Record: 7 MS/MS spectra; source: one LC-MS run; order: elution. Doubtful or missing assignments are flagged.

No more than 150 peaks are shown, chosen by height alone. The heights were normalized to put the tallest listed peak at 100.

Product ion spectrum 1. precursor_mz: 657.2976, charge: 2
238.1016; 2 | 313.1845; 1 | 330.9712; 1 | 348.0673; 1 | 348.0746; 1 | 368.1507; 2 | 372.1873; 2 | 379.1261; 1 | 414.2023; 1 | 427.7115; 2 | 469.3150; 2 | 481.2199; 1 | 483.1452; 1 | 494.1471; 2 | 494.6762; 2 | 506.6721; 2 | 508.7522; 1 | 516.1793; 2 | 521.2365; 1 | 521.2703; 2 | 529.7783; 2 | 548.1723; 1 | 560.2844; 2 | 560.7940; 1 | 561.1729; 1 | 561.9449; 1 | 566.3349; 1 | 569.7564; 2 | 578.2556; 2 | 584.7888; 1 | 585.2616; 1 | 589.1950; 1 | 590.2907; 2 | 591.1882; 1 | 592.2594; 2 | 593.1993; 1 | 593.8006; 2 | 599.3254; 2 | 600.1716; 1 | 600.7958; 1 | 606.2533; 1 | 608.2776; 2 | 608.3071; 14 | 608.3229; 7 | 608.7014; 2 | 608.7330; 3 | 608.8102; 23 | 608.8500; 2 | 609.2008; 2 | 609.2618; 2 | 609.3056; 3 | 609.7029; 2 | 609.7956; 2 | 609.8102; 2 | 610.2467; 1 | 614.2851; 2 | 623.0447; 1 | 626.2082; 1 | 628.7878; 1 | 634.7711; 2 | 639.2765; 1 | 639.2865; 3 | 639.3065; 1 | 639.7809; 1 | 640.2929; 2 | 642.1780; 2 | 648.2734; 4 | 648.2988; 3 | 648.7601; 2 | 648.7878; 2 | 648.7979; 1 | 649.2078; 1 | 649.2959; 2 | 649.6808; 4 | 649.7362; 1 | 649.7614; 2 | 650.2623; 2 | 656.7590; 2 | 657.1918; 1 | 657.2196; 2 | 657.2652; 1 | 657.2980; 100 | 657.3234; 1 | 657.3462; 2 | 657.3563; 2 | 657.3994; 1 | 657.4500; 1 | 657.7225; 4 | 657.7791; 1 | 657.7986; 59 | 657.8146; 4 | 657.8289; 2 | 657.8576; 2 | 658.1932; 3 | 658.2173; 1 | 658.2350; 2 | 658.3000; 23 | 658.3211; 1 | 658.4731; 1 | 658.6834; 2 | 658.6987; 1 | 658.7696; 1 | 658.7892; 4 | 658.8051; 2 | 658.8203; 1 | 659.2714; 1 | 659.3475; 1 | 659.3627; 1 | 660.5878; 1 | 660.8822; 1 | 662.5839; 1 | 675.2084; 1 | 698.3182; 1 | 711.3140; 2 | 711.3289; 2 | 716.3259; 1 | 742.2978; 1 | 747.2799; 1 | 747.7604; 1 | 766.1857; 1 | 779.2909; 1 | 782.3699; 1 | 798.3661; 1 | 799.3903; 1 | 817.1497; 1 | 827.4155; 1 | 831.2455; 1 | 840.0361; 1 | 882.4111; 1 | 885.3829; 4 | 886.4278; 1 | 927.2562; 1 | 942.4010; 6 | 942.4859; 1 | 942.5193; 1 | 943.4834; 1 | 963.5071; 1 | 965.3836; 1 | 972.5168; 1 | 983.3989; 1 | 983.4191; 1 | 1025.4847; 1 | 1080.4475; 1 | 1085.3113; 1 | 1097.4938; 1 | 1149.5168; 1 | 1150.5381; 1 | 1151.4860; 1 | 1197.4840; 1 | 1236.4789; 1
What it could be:
1. GTNVGSSGRS(ph)PSK, moderate
2. GTNVGSS(ph)GRSPSK, very weak
Peak identities (best match): 657.2980: prec++, 608.3071: prec-H3PO4++, 942.4010: y(9), 885.3829: y(8), 648.2988: prec-H2O++, 711.3140: y(6), 372.1873: b(4), 569.7564: y(11)-NH3++, 649.2959: prec-H2O++ 2nd isotope, 648.7878: prec-NH3++, 578.2556: y(11)++, 628.7878: y(12)++, 521.2365: y(10)++, 585.2616: b(7)-H2O, 648.7979: prec-H2O++ isotope, 798.3661: y(7), 983.3989: b(10), 943.4834: y(10)-H3PO4, 1080.4475: b(11), 313.1845: y(3)-H2O, 965.3836: b(10)-H2O

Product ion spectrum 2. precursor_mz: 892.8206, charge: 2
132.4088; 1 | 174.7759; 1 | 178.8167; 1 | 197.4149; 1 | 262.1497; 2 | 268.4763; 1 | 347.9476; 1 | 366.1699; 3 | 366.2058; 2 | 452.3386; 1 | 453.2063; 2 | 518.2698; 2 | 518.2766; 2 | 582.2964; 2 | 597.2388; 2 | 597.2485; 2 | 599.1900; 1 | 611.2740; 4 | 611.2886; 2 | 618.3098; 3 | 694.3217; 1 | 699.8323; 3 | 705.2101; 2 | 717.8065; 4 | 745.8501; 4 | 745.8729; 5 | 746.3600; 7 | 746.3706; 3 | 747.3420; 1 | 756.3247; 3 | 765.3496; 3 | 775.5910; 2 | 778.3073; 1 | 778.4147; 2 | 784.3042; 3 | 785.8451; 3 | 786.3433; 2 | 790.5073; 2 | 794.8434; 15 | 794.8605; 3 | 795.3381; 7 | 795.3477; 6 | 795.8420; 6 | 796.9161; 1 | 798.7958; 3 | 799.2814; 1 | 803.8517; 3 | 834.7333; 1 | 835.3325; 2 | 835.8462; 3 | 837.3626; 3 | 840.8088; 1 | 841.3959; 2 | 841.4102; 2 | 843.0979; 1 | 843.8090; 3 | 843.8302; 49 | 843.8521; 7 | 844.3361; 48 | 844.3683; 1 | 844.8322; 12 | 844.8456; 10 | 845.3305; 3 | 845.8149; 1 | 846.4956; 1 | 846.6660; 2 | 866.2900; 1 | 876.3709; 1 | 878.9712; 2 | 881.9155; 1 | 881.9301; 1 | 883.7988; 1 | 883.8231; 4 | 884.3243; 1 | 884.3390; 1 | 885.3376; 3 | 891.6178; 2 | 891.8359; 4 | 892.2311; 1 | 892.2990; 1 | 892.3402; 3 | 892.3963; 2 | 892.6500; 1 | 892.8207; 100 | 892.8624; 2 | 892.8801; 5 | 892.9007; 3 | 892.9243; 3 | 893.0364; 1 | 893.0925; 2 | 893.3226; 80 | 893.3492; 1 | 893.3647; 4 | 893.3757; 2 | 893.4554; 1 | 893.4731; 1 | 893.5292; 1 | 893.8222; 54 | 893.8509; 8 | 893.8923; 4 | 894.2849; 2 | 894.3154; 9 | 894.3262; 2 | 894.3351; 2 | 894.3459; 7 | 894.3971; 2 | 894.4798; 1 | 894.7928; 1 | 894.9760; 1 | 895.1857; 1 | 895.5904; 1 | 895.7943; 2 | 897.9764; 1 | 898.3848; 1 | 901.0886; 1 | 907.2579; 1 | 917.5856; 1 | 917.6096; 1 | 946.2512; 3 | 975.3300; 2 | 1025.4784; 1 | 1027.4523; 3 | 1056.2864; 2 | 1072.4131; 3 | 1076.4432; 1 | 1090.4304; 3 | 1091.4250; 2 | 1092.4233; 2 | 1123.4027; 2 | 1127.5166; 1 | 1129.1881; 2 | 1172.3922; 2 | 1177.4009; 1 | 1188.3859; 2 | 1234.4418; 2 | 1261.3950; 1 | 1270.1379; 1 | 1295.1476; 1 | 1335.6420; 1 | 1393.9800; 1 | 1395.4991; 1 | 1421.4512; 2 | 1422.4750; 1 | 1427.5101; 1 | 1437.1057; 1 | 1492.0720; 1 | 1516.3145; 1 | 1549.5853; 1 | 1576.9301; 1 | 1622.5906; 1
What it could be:
1. HEVSASTQS(ph)T(ph)PAS(ph)SR, weak
Peak identities: 843.8302: prec-H3PO4++, 844.3361: prec-H3PO4++ isotope, 844.8322: prec-H3PO4++ 2nd isotope, 611.2740: b(6), 883.8231: prec-H2O++, 845.3305: prec-H3PO4++ 3rd isotope, 366.1699: b(3), 1090.4304: b(10)-H3PO4, 453.2063: b(4), 262.1497: y(2), 975.3300: y(8)-H3PO4, 597.2388: y(5), 1091.4250: b(10)-H3PO4 isotope, 1056.2864: y(8)-NH3, 1188.3859: b(10), 1092.4233: b(10)-H3PO4 2nd isotope, 1234.4418: y(11)-H3PO4, 694.3217: b(7)-H2O, 1261.3950: y(10), 1549.5853: y(14)-H3PO4, 884.3243: prec-H2O++ isotope

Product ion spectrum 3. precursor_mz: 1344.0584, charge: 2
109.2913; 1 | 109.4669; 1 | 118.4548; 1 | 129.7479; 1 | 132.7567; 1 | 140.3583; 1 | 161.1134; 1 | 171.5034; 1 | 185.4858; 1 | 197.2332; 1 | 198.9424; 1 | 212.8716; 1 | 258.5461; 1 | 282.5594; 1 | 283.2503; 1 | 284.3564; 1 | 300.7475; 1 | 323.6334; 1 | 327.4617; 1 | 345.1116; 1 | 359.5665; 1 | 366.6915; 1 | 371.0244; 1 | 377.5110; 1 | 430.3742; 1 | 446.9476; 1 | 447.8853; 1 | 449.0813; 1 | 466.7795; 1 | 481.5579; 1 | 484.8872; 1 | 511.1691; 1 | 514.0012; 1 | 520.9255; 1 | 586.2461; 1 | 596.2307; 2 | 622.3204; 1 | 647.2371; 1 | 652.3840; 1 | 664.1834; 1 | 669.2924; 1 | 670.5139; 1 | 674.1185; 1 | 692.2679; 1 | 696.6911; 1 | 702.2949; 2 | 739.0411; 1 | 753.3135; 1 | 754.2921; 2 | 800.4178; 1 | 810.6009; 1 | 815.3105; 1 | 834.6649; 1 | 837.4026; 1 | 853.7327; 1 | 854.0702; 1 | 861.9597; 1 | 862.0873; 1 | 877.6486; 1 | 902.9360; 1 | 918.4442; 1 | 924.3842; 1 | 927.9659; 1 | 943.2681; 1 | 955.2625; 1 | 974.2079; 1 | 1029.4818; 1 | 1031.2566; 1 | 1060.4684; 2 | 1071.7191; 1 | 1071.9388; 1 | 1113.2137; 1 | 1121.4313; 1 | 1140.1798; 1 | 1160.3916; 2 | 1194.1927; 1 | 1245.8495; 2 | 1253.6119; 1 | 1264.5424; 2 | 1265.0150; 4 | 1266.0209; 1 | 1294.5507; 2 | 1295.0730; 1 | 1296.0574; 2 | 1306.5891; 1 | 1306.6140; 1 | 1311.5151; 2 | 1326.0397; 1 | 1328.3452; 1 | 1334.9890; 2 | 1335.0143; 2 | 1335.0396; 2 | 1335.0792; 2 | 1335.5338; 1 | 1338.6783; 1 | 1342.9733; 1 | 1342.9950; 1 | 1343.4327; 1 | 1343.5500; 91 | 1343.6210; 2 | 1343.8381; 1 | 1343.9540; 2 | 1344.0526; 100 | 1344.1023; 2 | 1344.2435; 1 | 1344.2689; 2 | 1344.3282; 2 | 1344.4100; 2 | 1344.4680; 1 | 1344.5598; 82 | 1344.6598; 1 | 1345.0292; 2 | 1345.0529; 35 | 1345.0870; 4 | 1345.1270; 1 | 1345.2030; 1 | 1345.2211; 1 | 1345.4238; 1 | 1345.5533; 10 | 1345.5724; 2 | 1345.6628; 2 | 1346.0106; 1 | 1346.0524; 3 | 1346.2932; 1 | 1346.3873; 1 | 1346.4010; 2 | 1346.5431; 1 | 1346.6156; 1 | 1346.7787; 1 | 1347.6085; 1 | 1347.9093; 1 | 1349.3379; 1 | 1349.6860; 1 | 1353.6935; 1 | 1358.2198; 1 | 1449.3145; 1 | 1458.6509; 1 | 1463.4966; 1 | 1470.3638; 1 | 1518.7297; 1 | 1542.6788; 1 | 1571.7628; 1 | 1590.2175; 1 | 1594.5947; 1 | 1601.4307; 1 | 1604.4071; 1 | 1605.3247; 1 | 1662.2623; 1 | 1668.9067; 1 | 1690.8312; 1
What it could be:
1. ASPSENNAGGGS(ph)PSSGSGGNPTNTSGTTR picked at isotope +1, very weak
2. ASPSENNAGGGSPSS(ph)GSGGNPTNTSGTTR picked at isotope +1, very weak
3. ASPSENNAGGGSPS(ph)SGSGGNPTNTSGTTR picked at isotope +1, very weak
4. AS(ph)PSENNAGGGSPSSGSGGNPTNTSGTTR picked at isotope +1, very weak
Peak identities (best match): 1343.5500: prec++, 1335.0396: prec-NH3++, 1264.5424: y(27)++, 1294.5507: prec-H3PO4++, 754.2921: b(8)-NH3, 586.2461: b(6), 622.3204: y(6), 753.3135: b(8)-H2O, 924.3842: b(11)-H2O, 1335.5338: prec-NH3++ isotope, 837.4026: y(8), 1306.5891: y(14)

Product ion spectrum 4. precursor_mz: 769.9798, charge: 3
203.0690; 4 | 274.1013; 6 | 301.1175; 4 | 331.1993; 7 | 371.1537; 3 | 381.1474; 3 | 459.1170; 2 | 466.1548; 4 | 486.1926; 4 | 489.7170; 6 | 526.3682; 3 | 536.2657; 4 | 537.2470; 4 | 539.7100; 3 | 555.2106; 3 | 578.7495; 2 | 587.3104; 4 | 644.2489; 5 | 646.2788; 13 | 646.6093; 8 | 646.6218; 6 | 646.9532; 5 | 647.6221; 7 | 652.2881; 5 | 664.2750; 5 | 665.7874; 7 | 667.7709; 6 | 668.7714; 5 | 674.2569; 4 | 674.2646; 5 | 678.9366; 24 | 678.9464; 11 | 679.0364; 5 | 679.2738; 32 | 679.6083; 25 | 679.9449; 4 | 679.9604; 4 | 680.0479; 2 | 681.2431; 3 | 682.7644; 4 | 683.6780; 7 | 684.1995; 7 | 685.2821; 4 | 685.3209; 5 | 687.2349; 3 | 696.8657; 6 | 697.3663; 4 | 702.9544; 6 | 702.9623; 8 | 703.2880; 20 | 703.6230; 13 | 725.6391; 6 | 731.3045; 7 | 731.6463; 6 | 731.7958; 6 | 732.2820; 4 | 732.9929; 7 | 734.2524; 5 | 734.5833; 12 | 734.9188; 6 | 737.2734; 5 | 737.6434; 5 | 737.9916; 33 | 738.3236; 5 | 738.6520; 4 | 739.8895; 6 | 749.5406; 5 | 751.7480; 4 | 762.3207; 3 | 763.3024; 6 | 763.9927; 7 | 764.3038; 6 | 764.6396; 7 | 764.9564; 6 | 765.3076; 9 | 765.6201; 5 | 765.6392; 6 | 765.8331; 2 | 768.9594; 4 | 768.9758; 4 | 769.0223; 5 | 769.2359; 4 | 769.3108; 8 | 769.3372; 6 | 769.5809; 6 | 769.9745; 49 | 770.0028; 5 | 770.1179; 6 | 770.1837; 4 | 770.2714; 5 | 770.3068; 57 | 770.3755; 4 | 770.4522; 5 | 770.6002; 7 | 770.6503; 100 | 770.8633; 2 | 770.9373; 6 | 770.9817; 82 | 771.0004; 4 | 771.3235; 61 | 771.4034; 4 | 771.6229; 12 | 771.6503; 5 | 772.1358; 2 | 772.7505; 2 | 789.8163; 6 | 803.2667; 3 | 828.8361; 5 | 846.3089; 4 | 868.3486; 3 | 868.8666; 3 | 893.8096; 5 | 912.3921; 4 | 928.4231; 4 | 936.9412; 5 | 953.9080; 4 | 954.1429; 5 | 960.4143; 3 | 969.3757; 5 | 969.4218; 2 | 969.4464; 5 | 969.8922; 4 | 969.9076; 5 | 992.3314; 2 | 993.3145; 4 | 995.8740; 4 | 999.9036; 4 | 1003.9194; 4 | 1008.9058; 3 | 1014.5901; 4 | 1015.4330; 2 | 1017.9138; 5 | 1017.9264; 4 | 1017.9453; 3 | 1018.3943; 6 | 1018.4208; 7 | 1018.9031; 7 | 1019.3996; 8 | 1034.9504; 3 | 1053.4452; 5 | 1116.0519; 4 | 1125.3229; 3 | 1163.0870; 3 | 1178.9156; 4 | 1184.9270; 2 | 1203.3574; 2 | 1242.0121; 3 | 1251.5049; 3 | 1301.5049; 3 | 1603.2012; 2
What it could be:
1. SDAPDSTGDQPGLHQDNS(ph)SN(deam)GK, very weak
2. SDAPDSTGDQPGLHQDN(deam)S(ph)SNGK, very weak
Peak identities (best match): 769.9745: prec+++, 679.2738: y(19)+++ isotope, 679.6083: y(19)+++ 2nd isotope, 678.9366: y(19)+++, 764.6396: prec-NH3+++ isotope, 731.7958: y(13)++, 274.1013: b(3), 764.3038: prec-NH3+++, 667.7709: y(12)++, 969.3757: y(18)++, 1017.9138: y(19)++, 674.2646: b(7), 679.9449: y(19)+++ 3rd isotope, 203.0690: b(2), 486.1926: b(5), 1003.9194: b(20)-H3PO4++, 846.3089: b(9), 1008.9058: y(19)-H2O++, 868.3486: b(17)++, 687.2349: y(6), 371.1537: b(4), 555.2106: b(6)-H2O

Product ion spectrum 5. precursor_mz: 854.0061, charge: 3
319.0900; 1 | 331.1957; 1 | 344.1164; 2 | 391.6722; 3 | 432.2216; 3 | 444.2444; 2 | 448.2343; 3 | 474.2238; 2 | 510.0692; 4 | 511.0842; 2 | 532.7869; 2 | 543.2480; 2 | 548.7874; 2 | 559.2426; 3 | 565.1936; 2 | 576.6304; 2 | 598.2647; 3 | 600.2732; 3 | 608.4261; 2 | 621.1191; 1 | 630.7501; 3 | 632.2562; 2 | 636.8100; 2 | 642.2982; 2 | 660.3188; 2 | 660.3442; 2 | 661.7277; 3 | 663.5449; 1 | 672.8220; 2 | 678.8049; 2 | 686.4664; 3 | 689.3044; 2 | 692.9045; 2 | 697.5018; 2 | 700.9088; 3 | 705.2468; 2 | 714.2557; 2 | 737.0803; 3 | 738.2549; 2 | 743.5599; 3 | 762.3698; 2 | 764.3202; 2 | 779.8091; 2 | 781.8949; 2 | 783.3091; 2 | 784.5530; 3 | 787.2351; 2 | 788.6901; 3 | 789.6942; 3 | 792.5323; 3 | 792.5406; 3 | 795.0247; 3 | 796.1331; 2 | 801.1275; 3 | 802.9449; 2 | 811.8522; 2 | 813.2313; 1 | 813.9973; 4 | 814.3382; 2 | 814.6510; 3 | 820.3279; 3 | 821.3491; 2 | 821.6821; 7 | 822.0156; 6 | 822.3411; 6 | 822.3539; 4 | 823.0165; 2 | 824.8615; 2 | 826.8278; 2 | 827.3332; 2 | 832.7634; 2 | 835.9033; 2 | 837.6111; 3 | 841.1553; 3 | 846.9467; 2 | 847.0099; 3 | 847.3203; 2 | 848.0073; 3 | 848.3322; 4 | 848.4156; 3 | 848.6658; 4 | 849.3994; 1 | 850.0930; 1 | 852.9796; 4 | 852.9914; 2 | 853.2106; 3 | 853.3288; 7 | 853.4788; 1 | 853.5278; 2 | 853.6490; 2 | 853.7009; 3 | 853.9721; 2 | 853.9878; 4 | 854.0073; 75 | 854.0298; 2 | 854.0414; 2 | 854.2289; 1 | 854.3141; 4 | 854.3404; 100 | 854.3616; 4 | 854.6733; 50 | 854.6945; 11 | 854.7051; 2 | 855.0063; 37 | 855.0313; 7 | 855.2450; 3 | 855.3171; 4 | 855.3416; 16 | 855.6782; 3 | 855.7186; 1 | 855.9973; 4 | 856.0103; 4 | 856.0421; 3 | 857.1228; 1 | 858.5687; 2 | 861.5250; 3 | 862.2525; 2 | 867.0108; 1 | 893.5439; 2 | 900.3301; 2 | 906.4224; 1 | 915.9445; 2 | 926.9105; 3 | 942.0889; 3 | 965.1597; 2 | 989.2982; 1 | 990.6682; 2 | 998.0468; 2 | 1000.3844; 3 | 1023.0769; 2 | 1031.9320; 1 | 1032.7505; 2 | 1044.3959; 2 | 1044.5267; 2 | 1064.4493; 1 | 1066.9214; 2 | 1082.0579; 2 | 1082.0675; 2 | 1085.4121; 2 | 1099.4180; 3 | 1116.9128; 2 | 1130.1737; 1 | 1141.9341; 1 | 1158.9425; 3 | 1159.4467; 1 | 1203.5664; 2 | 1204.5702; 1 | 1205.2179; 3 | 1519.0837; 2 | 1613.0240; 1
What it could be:
1. DKTESVTSGPMS(ph)PEGS(ph)PSKS(ph)PSK, very weak
2. DKTESVTSGPMS(ph)PEGS(ph)PS(ph)KSPSK, very weak
3. DKTESVTSGPMS(ph)PEGSPS(ph)KS(ph)PSK, very weak
Peak identities (best match): 854.0073: prec+++, 848.4156: b(8), 848.0073: prec-H2O+++, 1158.9425: y(21)++, 1099.4180: y(20)-H2O++, 1000.3844: y(18)++, 630.7501: y(11)++, 714.2557: y(12)++, 826.8278: b(16)-H3PO4++, 900.3301: y(16)++, 783.3091: b(15)-H2O++, 705.2468: y(12)-H2O++, 827.3332: b(16)-H3PO4++ isotope, 642.2982: b(6)-H2O, 660.3188: b(6), 821.3491: prec-H3PO4+++, 543.2480: b(5)-H2O, 474.2238: b(4), 331.1957: y(3), 1031.9320: b(19)++, 1159.4467: y(21)++ isotope

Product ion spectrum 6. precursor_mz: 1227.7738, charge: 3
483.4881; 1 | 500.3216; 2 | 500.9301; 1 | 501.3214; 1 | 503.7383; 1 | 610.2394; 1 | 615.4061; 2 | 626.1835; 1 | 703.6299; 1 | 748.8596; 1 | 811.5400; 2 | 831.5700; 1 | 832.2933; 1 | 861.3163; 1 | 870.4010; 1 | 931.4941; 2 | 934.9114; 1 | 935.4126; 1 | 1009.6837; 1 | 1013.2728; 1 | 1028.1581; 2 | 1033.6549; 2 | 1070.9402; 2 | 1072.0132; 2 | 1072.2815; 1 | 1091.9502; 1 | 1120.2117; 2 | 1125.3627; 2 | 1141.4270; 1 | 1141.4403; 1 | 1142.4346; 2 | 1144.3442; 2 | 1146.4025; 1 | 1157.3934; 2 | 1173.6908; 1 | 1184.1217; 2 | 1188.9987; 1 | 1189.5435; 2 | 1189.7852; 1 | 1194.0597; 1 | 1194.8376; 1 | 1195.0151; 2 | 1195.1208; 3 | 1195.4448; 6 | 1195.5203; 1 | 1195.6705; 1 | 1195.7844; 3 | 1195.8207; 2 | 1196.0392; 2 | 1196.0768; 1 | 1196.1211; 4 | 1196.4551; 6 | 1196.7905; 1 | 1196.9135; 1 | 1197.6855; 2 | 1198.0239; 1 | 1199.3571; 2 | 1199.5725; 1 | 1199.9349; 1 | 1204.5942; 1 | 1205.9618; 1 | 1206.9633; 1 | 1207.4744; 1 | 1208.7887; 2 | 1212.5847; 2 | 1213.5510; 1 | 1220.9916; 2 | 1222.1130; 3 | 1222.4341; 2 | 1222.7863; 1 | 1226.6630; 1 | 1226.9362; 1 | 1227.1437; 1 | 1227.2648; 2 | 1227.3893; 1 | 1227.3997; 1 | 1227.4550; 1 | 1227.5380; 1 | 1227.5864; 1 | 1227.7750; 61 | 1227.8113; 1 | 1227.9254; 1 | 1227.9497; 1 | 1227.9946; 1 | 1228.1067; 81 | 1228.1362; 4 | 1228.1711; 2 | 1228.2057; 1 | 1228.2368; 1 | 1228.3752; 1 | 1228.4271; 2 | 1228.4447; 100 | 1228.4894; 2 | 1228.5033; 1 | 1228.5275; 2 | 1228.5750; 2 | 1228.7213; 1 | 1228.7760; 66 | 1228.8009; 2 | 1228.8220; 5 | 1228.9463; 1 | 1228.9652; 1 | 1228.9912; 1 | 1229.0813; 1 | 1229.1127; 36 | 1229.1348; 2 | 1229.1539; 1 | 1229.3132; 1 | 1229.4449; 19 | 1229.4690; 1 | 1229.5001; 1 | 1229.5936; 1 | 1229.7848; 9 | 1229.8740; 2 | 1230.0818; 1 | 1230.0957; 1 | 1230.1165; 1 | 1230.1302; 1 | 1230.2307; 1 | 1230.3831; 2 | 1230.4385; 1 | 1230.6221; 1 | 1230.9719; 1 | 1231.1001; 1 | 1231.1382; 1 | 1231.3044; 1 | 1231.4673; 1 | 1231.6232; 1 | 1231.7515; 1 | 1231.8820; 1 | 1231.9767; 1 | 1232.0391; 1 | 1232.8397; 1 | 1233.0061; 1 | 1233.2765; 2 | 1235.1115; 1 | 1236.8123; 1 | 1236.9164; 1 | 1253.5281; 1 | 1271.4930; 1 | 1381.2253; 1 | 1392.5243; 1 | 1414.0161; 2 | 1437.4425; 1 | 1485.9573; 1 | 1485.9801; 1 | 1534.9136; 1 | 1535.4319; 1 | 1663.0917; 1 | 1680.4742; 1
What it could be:
1. EVEEDS(ph)EDEEMS(ph)EDEEDDSS(ph)GEEVVIPQKK, very weak
2. EVEEDS(ph)EDEEMSEDEEDDS(ph)S(ph)GEEVVIPQKK, very weak
Peak identities (best match): 1227.7750: prec+++, 1195.4448: prec-H3PO4+++ isotope, 1195.1208: prec-H3PO4+++, 1195.7844: prec-H3PO4+++ 2nd isotope, 1222.1130: prec-NH3+++, 500.3216: y(4), 811.5400: y(7), 935.4126: y(16)++ isotope, 934.9114: y(16)++, 870.4010: y(15)++, 1392.5243: y(23)++, 1205.9618: y(20)++, 501.3214: y(4) isotope, 1680.4742: b(13)-H2O, 1195.6705: y(11)-H3PO4

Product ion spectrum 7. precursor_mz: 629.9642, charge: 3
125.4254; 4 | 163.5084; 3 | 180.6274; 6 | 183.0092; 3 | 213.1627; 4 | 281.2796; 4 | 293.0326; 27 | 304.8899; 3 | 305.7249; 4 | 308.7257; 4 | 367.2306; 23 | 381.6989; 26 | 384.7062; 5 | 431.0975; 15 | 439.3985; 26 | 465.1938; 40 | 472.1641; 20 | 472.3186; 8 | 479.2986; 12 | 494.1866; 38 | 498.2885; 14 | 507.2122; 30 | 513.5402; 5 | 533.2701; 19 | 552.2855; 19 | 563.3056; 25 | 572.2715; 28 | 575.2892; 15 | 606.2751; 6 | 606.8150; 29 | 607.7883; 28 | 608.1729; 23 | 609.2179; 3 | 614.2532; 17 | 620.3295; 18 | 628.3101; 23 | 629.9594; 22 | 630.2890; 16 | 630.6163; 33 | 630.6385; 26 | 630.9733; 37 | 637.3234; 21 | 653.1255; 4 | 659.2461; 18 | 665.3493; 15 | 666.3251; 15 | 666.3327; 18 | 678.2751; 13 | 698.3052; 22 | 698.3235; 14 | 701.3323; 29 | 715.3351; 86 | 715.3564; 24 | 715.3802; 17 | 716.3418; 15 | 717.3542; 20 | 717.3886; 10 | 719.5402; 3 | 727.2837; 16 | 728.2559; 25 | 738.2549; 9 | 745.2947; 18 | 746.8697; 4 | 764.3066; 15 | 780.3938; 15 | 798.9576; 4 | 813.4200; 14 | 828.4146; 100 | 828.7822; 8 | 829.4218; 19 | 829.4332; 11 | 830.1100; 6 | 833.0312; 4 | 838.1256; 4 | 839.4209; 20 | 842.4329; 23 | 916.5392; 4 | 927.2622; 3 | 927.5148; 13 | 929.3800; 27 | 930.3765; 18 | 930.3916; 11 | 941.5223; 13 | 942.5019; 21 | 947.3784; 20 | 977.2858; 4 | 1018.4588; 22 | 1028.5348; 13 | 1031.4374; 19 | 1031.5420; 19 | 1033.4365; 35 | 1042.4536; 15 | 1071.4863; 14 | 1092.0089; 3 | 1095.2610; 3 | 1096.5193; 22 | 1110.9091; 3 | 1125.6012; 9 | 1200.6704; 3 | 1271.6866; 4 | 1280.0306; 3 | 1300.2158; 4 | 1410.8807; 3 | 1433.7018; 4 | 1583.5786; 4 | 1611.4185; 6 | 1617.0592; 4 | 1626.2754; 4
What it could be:
1. PNSPS(ph)ISPSILSNTEHK, weak
2. PNS(ph)PSISPSILSNTEHK, weak
Peak identities (best match): 828.4146: y(7), 715.3351: y(6), 606.8150: y(11)++, 929.3800: b(9)-H2O, 563.3056: y(10)++, 628.3101: y(5), 698.3052: y(6)-NH3, 947.3784: b(9), 829.4218: y(7) isotope, 745.2947: b(7)-H2O, 930.3765: b(9)-H2O isotope, 659.2461: b(6)-NH3, 1042.4536: b(10)-H2O, 716.3418: y(6) isotope, 941.5223: y(8), 1028.5348: y(9), 930.3916: b(9)-H2O isotope, 1125.6012: y(10), 746.8697: y(13)++

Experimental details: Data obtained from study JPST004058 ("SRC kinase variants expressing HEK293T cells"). Species: Homo sapiens. The sample: strain: HEK293T; material: cell lysate; extract: TiO2 phosphopeptide enrichment. Enzyme: trypsin.